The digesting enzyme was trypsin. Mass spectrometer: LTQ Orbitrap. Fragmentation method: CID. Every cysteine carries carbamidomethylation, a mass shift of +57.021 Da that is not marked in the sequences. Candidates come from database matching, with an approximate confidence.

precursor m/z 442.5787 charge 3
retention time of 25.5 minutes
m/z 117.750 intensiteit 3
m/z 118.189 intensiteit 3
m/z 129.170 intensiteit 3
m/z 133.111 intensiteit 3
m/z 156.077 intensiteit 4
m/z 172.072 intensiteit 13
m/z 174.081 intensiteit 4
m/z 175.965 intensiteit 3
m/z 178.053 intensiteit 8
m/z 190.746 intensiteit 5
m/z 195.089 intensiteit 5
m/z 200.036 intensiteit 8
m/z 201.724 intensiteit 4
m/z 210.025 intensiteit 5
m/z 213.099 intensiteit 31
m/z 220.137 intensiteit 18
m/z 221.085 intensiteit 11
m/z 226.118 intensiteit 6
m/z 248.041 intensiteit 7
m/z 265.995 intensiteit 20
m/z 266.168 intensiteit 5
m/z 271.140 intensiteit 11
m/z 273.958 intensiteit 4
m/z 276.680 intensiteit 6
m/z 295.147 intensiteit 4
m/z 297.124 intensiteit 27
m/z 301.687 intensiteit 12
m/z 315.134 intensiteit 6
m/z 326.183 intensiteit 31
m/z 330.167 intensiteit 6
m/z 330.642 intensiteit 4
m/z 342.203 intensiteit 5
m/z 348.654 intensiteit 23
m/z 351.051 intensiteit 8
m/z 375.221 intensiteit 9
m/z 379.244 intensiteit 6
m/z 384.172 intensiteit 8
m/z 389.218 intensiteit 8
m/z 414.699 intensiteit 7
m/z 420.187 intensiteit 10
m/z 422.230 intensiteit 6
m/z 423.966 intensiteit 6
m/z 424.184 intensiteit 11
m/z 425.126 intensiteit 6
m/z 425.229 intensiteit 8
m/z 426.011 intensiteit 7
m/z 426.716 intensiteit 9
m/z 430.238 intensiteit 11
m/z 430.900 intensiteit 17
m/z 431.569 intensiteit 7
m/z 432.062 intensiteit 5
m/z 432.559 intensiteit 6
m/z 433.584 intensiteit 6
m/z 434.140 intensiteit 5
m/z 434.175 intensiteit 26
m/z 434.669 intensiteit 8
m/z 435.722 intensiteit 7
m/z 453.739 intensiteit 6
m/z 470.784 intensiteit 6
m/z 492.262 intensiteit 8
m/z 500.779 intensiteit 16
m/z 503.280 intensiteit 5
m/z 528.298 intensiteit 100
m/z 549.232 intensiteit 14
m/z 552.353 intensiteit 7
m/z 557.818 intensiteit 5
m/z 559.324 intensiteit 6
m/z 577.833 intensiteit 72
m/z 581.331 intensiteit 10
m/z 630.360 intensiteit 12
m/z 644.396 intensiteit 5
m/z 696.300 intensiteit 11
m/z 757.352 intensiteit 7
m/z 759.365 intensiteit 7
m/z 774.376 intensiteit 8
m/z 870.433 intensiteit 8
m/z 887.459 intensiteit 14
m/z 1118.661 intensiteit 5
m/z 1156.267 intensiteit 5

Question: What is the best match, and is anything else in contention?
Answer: GNVDKPYIIIGH (99%)

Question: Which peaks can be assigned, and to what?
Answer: 156.077 = y1 | 213.099 = y2 | 326.183 = y3 | 220.137 = y4(2+) | 552.353 = y5 | 276.680 = y5(2+) | 470.784 = y8(2+) | 528.298 = y9(2+) | 577.833 = y10(2+) | 172.072 = b2 | 271.140 = b3 | 774.376 = b7 | 887.459 = b8 | 500.779 = b9(2+) | 195.089 = y2-H2O | 757.352 = b7-NH3 | 870.433 = b8-NH3 | 435.722 = b8-NH3(2+) | 492.262 = b9-NH3(2+) | 389.218 = int KPY

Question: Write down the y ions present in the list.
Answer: y1, y2, y3, y4, y5, y8, y9 and y10.